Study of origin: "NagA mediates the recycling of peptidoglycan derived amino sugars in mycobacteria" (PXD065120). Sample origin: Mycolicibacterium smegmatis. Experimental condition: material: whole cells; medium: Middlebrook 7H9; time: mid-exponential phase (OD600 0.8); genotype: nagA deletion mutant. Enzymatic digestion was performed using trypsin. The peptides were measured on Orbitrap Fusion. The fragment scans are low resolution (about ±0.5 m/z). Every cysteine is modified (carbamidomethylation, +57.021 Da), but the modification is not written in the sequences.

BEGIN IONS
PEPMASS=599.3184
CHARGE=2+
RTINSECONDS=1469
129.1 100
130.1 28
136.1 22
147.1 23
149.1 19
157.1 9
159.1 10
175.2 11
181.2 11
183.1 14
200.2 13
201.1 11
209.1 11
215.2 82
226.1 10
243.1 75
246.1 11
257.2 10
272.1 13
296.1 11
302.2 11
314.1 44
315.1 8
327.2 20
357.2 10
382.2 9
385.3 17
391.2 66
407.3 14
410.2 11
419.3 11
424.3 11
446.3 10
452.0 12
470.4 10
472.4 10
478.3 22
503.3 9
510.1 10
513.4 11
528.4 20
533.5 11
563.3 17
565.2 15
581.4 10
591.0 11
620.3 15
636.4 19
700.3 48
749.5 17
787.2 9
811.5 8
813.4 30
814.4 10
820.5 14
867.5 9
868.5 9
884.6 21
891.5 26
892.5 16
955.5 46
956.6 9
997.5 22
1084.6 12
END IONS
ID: LEAALTAHPM(+15.99)K
Conf.: near certain
PTMs: oxidation on M10 | Chemical formula: C52H88N14O16S | Calculated mass: 1196.6223 Da | Mass error: -0.1 ppm | Intensity explained: 53% | Cleavages seen: 7 of 10 | From protein: Oxalyl-CoA decarboxylase (MSMEG_0157, A0QNT5) | Position in protein: 377-387 | Organism: Mycolicibacterium smegmatis | Observed mass: 1196.622 Da | Stretches of unproven order: T6-H8, P9-M10
Fragment matches:
ion	m/z
y1-H2O	129.1
y1	147.1
a2	215.2
b2	243.1
b3-H2O	296.1
b3	314.1
a4	357.2
b4	385.3
y3	391.2
y7++	407.3
y9++	478.3
b6-H2O	581.4
y6	700.3
y7	813.4
y7 M+1	814.4
y8-NH3	867.5
y8	884.6
y9	955.5
y9 M+1	956.6
y10	1084.6